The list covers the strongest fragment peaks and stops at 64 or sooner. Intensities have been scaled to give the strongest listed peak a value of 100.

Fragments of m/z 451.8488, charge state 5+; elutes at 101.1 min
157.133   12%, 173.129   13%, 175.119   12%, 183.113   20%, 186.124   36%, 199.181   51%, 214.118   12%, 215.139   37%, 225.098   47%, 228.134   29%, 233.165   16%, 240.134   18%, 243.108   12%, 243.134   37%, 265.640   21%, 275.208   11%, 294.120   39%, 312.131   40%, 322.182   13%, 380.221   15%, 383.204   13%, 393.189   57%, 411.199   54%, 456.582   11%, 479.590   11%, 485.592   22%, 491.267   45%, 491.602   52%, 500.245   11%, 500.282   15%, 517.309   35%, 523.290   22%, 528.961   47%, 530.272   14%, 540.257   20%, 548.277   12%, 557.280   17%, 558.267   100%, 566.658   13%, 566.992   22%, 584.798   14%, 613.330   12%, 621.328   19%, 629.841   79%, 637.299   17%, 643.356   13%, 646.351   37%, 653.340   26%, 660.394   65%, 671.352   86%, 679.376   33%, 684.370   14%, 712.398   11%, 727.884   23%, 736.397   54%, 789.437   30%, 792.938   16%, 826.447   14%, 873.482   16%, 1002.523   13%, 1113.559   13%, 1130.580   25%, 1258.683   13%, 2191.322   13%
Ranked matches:
1. SHSVFLINVKQENLENQKK	confident
Chemical formula: C99H163N29O31; Monoisotopic mass: 2254.2070 Da; Error: +0.3 ppm; Explained intensity: 74%; Backbone bonds with an ion: 15 of 18; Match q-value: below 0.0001; Measured neutral mass: 2254.208 Da; Stretches of unproven order: S1-H2, N16-Q17
Fragment ions:
186.124 internal NV-28
214.118 internal NV
215.139 internal LE-28
225.098 b2
228.134 internal IN
243.108 internal NQ
243.134 internal LE
275.208 y2
294.120 b3-18
312.131 b3
380.221 y6^2+
383.204 a4
393.189 b4-18
411.199 b4
491.267 y12^3+
491.602 y12^3+ M+1
500.245 internal KQEN
500.282 y4-17
517.309 y4
528.961 y13^3+
530.272 a5
540.257 b5-18
557.280 y9-17^2+
558.267 b5
566.658 y14^3+
566.992 y14^3+ M+1
621.328 y10-17^2+
629.841 y10^2+
643.356 a6
646.351 y5
653.340 b6-18
671.352 b6
679.376 y11^2+
727.884 y12-17^2+
736.397 y12^2+
792.938 y13^2+
873.482 y7
1002.523 y8
1113.559 y9-17
1130.580 y9
1258.683 y10

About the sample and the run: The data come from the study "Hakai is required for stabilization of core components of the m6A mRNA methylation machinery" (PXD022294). The analysed material came from Drosophila melanogaster. Conditions of this sample: strain: S2R+; material: cells; genotype: control knockdown (lacZ dsRNA). The peptides result from digestion with trypsin. Peptides were fragmented with HCD and the spectra were recorded on Q Exactive Plus.